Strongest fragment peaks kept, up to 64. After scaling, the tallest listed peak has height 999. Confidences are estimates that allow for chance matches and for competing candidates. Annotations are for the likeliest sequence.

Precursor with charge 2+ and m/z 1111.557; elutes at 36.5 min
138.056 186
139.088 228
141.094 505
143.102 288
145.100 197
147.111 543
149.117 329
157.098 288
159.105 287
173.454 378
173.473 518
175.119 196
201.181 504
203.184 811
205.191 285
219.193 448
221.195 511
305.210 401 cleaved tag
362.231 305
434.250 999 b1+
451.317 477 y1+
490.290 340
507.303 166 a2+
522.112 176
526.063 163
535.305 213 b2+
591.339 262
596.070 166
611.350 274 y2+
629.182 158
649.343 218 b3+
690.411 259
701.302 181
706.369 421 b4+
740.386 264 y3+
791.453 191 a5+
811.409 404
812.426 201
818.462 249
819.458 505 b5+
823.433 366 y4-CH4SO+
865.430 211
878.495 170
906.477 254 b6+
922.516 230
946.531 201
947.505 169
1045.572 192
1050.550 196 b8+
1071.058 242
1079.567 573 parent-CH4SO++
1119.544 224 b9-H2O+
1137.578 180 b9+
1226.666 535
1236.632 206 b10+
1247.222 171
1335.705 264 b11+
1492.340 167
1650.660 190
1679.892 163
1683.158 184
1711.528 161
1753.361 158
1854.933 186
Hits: {"[iTRAQ8plex]-ETNGLSGSSVVM[Oxidation]EC[Carbamidomethyl]K[iTRAQ8plex]": "very high"}
PTMs: an iTRAQ 8-plex tag on the N-terminus, oxidation on M12, carbamidomethylation on C14 and an iTRAQ 8-plex tag on K15; Monoisotopic mass: 2221.1180 Da; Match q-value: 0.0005; Source protein: Titin (A0A480SN35); Residues: 3157-3171; Protein's organism: Sus scrofa

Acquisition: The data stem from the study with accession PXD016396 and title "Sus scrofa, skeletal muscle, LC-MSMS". Sample source (organism): Sus scrofa domesticus. Conditions of this sample: run type: fraction series; strain: Duroc x Landrace x Large White crossbred; material: longissimus dorsi skeletal muscle; multiplexed diets: control (1.31% lysine), lysine deficiency (0.83% lysine), lysine rescue, pooled reference; fraction: 10. enzyme=trypsin. Instrument = Orbitrap Fusion; fragmentation = HCD.